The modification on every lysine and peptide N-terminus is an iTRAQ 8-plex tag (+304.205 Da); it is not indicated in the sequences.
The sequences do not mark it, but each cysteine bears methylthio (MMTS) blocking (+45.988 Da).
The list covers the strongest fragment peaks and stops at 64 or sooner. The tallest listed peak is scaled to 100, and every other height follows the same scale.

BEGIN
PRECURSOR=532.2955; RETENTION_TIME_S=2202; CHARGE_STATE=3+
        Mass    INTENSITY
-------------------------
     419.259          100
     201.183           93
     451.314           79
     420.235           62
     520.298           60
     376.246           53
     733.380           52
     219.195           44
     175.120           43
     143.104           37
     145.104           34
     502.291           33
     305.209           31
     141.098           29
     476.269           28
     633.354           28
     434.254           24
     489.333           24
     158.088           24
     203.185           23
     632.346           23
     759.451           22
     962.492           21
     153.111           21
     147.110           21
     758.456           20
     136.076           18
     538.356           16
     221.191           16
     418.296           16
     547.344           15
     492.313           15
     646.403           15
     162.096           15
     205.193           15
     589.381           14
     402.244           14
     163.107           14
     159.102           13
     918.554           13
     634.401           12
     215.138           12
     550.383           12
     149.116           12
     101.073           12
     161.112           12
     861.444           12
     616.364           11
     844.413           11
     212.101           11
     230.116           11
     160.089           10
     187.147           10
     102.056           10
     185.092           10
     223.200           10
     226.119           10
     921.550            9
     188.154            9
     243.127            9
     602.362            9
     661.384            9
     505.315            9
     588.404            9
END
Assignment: NTLTQTTENLR (99%)
Molecular formula: C59[13C]7H115N20[15N]O24
Precursor error: +1.1 ppm
Share of listed intensity explained: 27%
Cleavages seen: 8 of 10
Source protein: Desmoplakin (DSP, P15924)
Position in protein: 1414-1424
Species: Homo sapiens
Observed mass: 1593.865 Da
Ion assignments: Imm-E 102.056 | y1 175.120 | y3 402.244 | b1 419.259 | a2 492.313 | b2-18 502.291 | b2 520.298 | b3-17 616.364 | y5 632.346 | y6 733.380 | y7-17 844.413 | y7 861.444 | y8 962.492

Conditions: The sample material stems from Homo sapiens. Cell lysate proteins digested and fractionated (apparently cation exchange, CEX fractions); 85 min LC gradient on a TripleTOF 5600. Enzyme used for proteolysis: trypsin. Spectra were acquired on TripleTOF 5600.